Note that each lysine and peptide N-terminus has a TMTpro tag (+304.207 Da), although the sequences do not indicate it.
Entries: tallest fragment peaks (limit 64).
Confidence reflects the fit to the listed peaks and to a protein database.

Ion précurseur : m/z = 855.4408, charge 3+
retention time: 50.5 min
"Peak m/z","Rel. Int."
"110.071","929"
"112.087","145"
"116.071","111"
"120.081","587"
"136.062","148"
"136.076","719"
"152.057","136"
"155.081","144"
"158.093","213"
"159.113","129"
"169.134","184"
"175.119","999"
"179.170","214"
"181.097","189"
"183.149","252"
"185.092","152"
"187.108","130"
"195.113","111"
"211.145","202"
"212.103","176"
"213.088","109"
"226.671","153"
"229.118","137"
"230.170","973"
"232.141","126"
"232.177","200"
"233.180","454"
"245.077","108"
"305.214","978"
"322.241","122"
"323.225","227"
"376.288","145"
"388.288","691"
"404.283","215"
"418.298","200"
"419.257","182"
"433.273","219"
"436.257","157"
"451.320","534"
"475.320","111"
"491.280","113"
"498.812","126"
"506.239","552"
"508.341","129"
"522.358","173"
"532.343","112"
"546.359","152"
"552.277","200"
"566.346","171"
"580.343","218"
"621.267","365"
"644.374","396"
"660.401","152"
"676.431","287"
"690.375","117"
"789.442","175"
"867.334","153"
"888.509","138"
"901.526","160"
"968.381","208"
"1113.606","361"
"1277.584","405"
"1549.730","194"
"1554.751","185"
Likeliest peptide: KAMGYQPLVTMDDAMER
Certainty: confident, 99%
Mods: only the fixed ones
Calculated monoisotopic mass: 2563.3094 Da
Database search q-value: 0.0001
From protein: Sterol-4-alpha-carboxylate 3-dehydrogenase, decarboxylating (NSDHL, Q15738)
Organism: Homo sapiens
Peak labels: Imm-R-NH3 112.09 | Imm-Y 136.08 | y1-NH3 158.09 | y1 175.12 | whole tag 305.21 | b4++ 498.81 | y4 506.24 | b5++ 580.34 | y5 621.27 | b6++ 644.37 | y7 867.33 | y8 968.38 | y11 1277.58

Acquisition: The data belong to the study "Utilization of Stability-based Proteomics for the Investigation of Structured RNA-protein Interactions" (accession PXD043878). Source species: Homo sapiens. Recorded for this sample: strain: LNCaP; material: nuclear lysate. The protease used was trypsin. Instrument = Orbitrap Exploris 480; fragmentation = HCD.